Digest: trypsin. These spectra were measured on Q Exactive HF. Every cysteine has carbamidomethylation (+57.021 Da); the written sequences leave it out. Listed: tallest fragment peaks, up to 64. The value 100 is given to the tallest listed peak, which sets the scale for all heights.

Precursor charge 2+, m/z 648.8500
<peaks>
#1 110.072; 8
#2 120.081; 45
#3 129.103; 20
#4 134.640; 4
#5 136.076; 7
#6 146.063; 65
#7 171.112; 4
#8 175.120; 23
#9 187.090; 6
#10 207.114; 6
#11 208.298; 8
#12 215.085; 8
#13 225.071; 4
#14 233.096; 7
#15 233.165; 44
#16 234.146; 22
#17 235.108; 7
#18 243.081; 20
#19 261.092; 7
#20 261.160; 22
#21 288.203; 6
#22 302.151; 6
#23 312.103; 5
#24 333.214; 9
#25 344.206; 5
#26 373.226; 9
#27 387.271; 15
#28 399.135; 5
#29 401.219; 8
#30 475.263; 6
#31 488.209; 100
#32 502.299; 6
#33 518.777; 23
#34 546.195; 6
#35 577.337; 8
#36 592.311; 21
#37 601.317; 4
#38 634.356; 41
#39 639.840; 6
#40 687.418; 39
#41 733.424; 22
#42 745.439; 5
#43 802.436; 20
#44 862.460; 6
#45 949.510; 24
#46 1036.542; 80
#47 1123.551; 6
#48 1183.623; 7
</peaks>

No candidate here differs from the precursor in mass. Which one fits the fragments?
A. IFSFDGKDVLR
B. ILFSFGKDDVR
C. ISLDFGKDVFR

Chosen: A (IFSFDGKDVLR).

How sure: near certain
Ion assignments: 1036.542 [y9]; 120.081 [Imm-F]; 233.165 [a2]; 687.418 [y6]; 949.510 [y8]; 175.120 [y1]; 518.777 [y9^2]; 261.160 [b2]; 592.311 [y10^2]; 802.436 [y7]; 387.271 [y3]; 235.108 [int FS]; 1183.623 [y10]; 502.299 [y4]; 288.203 [y2]; 207.114 [int FS-CO]; 475.263 [y8^2]; 639.840 [p-H2O^2]; 344.206 [y6^2]